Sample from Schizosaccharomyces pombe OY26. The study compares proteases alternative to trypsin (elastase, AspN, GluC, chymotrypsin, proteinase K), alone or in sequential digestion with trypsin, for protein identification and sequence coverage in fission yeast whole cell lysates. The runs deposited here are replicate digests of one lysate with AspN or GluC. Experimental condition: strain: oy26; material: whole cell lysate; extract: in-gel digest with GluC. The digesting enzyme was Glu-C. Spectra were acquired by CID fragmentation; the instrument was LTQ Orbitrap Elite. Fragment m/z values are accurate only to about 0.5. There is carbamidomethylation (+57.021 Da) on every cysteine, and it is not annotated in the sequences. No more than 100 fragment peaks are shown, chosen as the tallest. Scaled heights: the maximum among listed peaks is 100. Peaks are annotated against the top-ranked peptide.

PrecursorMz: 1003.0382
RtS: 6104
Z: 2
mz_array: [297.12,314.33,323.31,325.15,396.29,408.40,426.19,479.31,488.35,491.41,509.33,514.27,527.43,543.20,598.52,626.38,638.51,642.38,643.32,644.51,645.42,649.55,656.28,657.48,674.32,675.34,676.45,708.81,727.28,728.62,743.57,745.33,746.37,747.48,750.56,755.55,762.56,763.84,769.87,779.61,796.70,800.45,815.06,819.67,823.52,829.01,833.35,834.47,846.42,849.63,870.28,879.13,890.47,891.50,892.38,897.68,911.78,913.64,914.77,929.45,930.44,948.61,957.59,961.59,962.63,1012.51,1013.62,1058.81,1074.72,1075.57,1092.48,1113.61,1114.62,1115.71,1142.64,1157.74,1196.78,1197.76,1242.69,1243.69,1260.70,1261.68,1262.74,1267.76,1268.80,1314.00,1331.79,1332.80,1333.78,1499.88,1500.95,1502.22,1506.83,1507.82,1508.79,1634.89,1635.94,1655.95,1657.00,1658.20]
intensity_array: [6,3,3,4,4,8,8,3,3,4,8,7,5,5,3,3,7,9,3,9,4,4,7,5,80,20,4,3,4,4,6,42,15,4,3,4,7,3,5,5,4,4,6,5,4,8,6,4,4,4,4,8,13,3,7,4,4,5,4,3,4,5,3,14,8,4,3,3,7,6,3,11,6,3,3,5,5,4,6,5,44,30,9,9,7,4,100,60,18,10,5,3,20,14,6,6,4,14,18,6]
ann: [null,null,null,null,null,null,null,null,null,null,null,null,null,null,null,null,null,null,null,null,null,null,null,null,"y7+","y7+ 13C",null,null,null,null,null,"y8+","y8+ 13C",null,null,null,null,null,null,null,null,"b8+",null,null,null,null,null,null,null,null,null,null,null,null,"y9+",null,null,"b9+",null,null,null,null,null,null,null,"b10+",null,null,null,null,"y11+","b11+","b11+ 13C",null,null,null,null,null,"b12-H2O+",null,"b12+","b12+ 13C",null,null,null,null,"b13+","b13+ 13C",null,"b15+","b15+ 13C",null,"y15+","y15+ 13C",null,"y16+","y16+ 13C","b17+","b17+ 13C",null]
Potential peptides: {"TGVIKPGM[Oxidation]IVTFAPAGVTTE": "almost certain"}
Modified residues: oxidation on M8
Calculated monoisotopic mass: 2004.0602 Da
Bonds covered: 10 of 19
Neutral mass: 2004.062 Da